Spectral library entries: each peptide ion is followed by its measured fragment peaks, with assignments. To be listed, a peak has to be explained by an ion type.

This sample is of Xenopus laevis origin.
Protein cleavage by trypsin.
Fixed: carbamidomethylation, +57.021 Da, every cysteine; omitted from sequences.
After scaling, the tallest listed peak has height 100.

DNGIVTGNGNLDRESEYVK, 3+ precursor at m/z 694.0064
• m_z = 1793.937; intensity = 17; annotation = y16
• m_z = 1680.855; intensity = 100; annotation = y15
• m_z = 1663.837; intensity = 7; annotation = y15-17
• m_z = 1581.724; intensity = 31; annotation = y14
• m_z = 1480.677; intensity = 14; annotation = y13
• m_z = 1423.710; intensity = 7; annotation = y12
• m_z = 1235.550; intensity = 5; annotation = y10-17
• m_z = 925.989; intensity = 13; annotation = y17^2
• m_z = 910.465; intensity = 5; annotation = y7
• m_z = 840.901; intensity = 45; annotation = y15^2
• m_z = 831.903; intensity = 5; annotation = y15-18^2
• m_z = 791.392; intensity = 30; annotation = y14^2
• m_z = 655.340; intensity = 5; annotation = y11^2
• m_z = 499.246; intensity = 5; annotation = b5
• m_z = 409.247; intensity = 9; annotation = y3
• m_z = 400.180; intensity = 8; annotation = b4
• m_z = 383.160; intensity = 10; annotation = b4-17
• m_z = 382.172; intensity = 7; annotation = b4-18
• m_z = 372.191; intensity = 14; annotation = a4
• m_z = 287.100; intensity = 65; annotation = b3
• m_z = 285.154; intensity = 6; annotation = internal-NGI
• m_z = 269.090; intensity = 20; annotation = b3-18
• m_z = 246.176; intensity = 11; annotation = y2
• m_z = 230.078; intensity = 41; annotation = b2
• m_z = 213.053; intensity = 7; annotation = b2-17
• m_z = 147.113; intensity = 9; annotation = y1
• m_z = 129.103; intensity = 5; annotation = y1-18
• m_z = 86.098; intensity = 6; annotation = imm. L/I
P(correct): 0.99

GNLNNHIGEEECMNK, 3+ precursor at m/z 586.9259
• m_z = 1587.726; intensity = 100; annotation = y13
• m_z = 1475.592; intensity = 19; annotation = y12+i
• m_z = 1474.610; intensity = 88; annotation = y12
• m_z = 1457.616; intensity = 28; annotation = y12-17
• m_z = 1246.502; intensity = 17; annotation = y10
• m_z = 1109.473; intensity = 17; annotation = y9
• m_z = 996.380; intensity = 95; annotation = y8
• m_z = 979.350; intensity = 11; annotation = y8-17
• m_z = 810.306; intensity = 28; annotation = y6
• m_z = 794.845; intensity = 21; annotation = y13^2+i
• m_z = 794.331; intensity = 25; annotation = y13^2
• m_z = 792.305; intensity = 15; annotation = y6-18
• m_z = 681.261; intensity = 22; annotation = y5
• m_z = 680.790; intensity = 20; annotation = y11^2
• m_z = 663.270; intensity = 12; annotation = y5-18
• m_z = 552.234; intensity = 46; annotation = y4
• m_z = 479.242; intensity = 37; annotation = internal-LNNH
• m_z = 392.192; intensity = 15; annotation = y3
• m_z = 382.177; intensity = 13; annotation = b4-17
• m_z = 366.155; intensity = 20; annotation = internal-NNH
• m_z = 365.192; intensity = 12; annotation = internal-NHI
• m_z = 285.153; intensity = 14; annotation = b3
• m_z = 261.160; intensity = 41; annotation = y2
• m_z = 252.107; intensity = 26; annotation = internal-NH
• m_z = 244.128; intensity = 12; annotation = y2-17
• m_z = 172.073; intensity = 72; annotation = b2
• m_z = 155.043; intensity = 15; annotation = b2-17
• m_z = 147.112; intensity = 15; annotation = y1
• m_z = 129.101; intensity = 29; annotation = y1-18
• m_z = 110.073; intensity = 12; annotation = imm. H
• m_z = 86.099; intensity = 29; annotation = imm. L/I
• m_z = 84.083; intensity = 14; annotation = imm. K-17
P(correct): 0.99

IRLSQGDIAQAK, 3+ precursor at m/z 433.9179
• m_z = 865.496; intensity = 100; annotation = b8-18
• m_z = 770.418; intensity = 18; annotation = b7
• m_z = 753.410; intensity = 18; annotation = b7-17
• m_z = 702.377; intensity = 13; annotation = y7
• m_z = 655.381; intensity = 10; annotation = b6
• m_z = 645.357; intensity = 14; annotation = y6
• m_z = 598.372; intensity = 10; annotation = b5
• m_z = 530.338; intensity = 30; annotation = y5
• m_z = 470.324; intensity = 10; annotation = b4
• m_z = 427.914; intensity = 12; annotation = precursor-18^3
• m_z = 417.253; intensity = 38; annotation = y4
• m_z = 385.720; intensity = 10; annotation = b7^2
• m_z = 346.206; intensity = 12; annotation = y3
• m_z = 328.199; intensity = 9; annotation = b6^2
• m_z = 270.198; intensity = 9; annotation = b2
• m_z = 265.671; intensity = 11; annotation = y5^2
• m_z = 253.165; intensity = 17; annotation = b2-17
• m_z = 218.146; intensity = 9; annotation = y2
• m_z = 201.120; intensity = 10; annotation = y2-17
• m_z = 129.104; intensity = 11; annotation = y1-18
• m_z = 86.097; intensity = 19; annotation = imm. L/I
P(correct): 0.99

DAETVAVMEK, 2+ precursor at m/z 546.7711
• m_z = 906.458; intensity = 18; annotation = y8
• m_z = 888.460; intensity = 18; annotation = y8-18
• m_z = 777.428; intensity = 32; annotation = y7
• m_z = 676.364; intensity = 34; annotation = y6
• m_z = 577.305; intensity = 66; annotation = y5
• m_z = 506.272; intensity = 31; annotation = y4
• m_z = 417.168; intensity = 9; annotation = b4
• m_z = 407.195; intensity = 100; annotation = y3
• m_z = 401.209; intensity = 15; annotation = internal-AETV
• m_z = 399.159; intensity = 10; annotation = b4-18
• m_z = 371.235; intensity = 12; annotation = internal-TVAV
• m_z = 330.175; intensity = 9; annotation = y6-17^2
• m_z = 316.115; intensity = 13; annotation = b3
• m_z = 276.159; intensity = 26; annotation = y2
• m_z = 272.163; intensity = 29; annotation = internal-TVA
• m_z = 270.187; intensity = 11; annotation = internal-VAV
• m_z = 258.146; intensity = 38; annotation = y2-18
• m_z = 201.124; intensity = 23; annotation = internal-TV
• m_z = 187.072; intensity = 66; annotation = b2
• m_z = 173.133; intensity = 13; annotation = internal-TV-28
• m_z = 171.113; intensity = 16; annotation = internal-VA
• m_z = 159.075; intensity = 78; annotation = a2
• m_z = 147.113; intensity = 23; annotation = y1
• m_z = 130.086; intensity = 12; annotation = y1-17
• m_z = 129.101; intensity = 17; annotation = y1-18
• m_z = 104.053; intensity = 9; annotation = imm. M
• m_z = 102.056; intensity = 20; annotation = imm. E
• m_z = 84.046; intensity = 8; annotation = imm. E-18
P(correct): 0.99